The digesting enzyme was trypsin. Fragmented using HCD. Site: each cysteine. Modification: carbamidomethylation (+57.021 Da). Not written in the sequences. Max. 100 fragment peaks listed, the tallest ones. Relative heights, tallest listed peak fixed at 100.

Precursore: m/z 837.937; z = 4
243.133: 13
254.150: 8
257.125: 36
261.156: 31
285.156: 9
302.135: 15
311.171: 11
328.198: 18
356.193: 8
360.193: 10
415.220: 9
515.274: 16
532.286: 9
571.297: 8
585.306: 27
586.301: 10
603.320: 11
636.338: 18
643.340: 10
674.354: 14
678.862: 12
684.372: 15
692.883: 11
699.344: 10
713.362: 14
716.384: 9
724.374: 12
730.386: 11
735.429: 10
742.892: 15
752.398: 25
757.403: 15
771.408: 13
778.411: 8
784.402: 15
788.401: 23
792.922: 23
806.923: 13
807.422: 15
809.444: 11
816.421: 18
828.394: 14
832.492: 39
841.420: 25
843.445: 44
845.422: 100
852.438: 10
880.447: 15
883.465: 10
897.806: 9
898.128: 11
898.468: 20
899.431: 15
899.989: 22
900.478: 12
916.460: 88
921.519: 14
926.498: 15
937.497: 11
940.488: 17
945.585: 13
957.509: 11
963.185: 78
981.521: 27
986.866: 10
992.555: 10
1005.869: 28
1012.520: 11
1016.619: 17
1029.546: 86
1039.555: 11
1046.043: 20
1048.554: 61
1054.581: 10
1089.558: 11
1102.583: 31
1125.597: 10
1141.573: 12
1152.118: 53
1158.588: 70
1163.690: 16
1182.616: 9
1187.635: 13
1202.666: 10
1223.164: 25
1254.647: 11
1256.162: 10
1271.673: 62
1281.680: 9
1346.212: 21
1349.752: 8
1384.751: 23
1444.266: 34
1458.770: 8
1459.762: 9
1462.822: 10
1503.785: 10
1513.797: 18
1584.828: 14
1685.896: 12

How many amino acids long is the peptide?
It has 32 residues.

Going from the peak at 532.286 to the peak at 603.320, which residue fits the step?
The gap equals 71.034 and corresponds to alanine (A), which has a residue mass of 71.037.

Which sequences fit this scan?
IGVGAPVYM(ox)AAVLEYLTAEILELAGNAARDNK
Confidence: highly likely

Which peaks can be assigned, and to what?
m/z 261.156: y2
m/z 532.286: y4
m/z 603.320: y5
m/z 674.354: y6
m/z 788.401: y7
m/z 845.422: y8
m/z 916.460: y9
m/z 1029.546: y10
m/z 515.274: y10++
m/z 1158.588: y11
m/z 1271.673: y12
m/z 636.338: y12++
m/z 1384.751: y13
m/z 692.883: y13++
m/z 1513.797: y14
m/z 757.403: y14++
m/z 1584.828: y15
m/z 792.922: y15++
m/z 1685.896: y16
m/z 843.445: y16++
m/z 899.989: y17++
m/z 981.521: y18++
m/z 1046.043: y19++
m/z 1102.583: y20++
m/z 1152.118: y21++
m/z 1187.635: y22++
m/z 1223.164: y23++
m/z 585.306: y5-H2O
m/z 586.301: y5-NH3
m/z 828.394: y8-NH3
m/z 899.431: y9-NH3
m/z 1012.520: y10-NH3
m/z 1254.647: y12-NH3
m/z 684.372: y13-NH3++
m/z 784.402: y15-NH3++
m/z 243.133: LE internal
m/z 257.125: NAA internal
m/z 285.156: GVGA internal
m/z 302.135: TAE internal
m/z 356.193: LAGN internal
m/z 360.193: PVY internal
m/z 415.220: LTAE internal